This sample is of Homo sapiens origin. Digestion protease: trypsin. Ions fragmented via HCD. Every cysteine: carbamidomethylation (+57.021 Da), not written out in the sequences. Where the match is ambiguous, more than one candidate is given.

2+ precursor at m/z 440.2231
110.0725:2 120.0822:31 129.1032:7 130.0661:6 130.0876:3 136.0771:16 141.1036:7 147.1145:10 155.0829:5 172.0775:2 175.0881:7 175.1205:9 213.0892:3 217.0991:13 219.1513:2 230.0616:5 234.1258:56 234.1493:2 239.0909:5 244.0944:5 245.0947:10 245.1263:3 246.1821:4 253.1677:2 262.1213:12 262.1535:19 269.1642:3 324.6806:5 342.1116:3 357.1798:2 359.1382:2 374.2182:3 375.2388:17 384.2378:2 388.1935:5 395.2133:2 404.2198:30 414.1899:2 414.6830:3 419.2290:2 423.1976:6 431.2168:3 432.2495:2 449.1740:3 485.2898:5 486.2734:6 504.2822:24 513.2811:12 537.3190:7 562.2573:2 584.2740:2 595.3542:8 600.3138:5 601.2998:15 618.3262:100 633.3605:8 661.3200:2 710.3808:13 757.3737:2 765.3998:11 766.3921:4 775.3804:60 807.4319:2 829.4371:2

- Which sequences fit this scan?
  1. NFNELSR 99%

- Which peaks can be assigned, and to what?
  * 175.1205 = y1
* 262.1535 = y2
* 375.2388 = y3
* 504.2822 = y4
* 618.3262 = y5
* 765.3998 = y6
* 262.1213 = b2
* 245.1263 = y2-NH3
* 486.2734 = y4-H2O
* 600.3138 = y5-H2O
* 601.2998 = y5-NH3
* 245.0947 = b2-NH3
* 359.1382 = b3-NH3
* 234.1258 = a2
* 431.2168 = p-H2O^2+
* 244.0944 = internal NE
* 357.1798 = internal NEL
* 120.0822 = Imm-F

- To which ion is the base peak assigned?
  The ion y5 gives the peak at m/z 618.3262; it corresponds to the last 5 residues (NELSR), charge 1+.

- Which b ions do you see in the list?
  b2.

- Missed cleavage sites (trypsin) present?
  Zero.

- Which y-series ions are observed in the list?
  y1, y2, y3, y4, y5 and y6.